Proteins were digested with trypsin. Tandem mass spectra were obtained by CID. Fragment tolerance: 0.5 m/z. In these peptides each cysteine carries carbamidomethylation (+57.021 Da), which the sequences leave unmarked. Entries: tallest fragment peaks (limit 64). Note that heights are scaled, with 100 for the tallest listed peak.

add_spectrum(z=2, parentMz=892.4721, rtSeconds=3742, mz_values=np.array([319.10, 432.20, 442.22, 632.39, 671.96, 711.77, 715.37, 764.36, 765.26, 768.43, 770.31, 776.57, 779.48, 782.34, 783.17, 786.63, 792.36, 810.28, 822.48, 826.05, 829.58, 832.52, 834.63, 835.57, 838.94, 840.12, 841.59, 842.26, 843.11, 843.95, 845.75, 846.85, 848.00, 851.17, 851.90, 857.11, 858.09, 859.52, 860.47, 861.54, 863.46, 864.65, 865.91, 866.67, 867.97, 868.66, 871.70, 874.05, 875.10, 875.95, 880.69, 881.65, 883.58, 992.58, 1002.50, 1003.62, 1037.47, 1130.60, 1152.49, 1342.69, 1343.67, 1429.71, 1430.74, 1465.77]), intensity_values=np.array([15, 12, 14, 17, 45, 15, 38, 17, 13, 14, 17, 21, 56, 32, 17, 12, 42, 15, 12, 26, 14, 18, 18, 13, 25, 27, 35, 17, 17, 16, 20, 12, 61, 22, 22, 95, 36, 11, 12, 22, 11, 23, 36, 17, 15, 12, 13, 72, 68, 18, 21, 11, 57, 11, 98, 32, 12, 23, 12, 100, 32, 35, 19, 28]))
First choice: LLQSPDQPICSIIGSR, 99%
PTMs: only the fixed ones
Elemental formula: C76H130N22O25S
Calculated monoisotopic mass: 1782.9298 Da
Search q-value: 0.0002
Fragment ions: y3 (319.10), y4 (432.20), y6 (632.39), y7 (792.36), y9 (1002.50), y10 (1130.60), y12 (1342.69), y12²⁺ (671.96), y13 (1429.71), y13²⁺ (715.37), y14²⁺ (779.48), b4 (442.22), b7 (782.34), b9 (992.58), b10 (1152.49), b13 (1465.77), b7-H2O (764.36), b8-H2O (861.54), parent-H2O²⁺ (883.58), b7 iso1 (783.17), y9 iso1 (1003.62), y12 iso1 (1343.67), y13 iso1 (1430.74)